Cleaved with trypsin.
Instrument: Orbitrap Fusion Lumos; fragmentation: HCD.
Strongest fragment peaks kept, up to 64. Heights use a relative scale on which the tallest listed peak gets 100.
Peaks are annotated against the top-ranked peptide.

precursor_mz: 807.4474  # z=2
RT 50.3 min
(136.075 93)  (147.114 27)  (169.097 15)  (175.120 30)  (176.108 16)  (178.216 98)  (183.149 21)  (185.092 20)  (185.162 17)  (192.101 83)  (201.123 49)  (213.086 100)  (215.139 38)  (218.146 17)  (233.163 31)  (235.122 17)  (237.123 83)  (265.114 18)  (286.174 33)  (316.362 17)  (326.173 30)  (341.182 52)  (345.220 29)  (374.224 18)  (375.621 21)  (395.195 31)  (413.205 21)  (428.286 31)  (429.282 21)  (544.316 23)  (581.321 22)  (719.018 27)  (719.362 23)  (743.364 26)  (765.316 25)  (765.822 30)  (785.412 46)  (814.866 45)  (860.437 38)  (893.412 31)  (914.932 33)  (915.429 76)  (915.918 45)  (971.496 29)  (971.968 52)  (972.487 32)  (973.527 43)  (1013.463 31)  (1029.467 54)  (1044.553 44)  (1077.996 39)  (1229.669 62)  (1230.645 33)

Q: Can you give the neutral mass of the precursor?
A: 1612.880 Da, from (m/z − 1.00728) × 2.

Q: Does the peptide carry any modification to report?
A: No, there is none to report.

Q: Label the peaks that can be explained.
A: 175.120 -> y1 | 345.220 -> y3 | 860.437 -> y8 | 973.527 -> y9 | 1044.553 -> y10 | 1229.669 -> y12 | 215.139 -> b2 | 286.174 -> b3

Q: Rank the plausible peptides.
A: TLAVNAALDATDLVAR, probability 0.99

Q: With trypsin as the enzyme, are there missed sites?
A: Zero.

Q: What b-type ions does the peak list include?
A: b2 and b3.

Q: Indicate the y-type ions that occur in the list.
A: y1, y3, y8, y9, y10 and y12.

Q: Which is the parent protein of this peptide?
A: Uncharacterized protein (I4F81_004633, A0ACC3BVY9, Pyropia yezoensis), residues 529 to 544.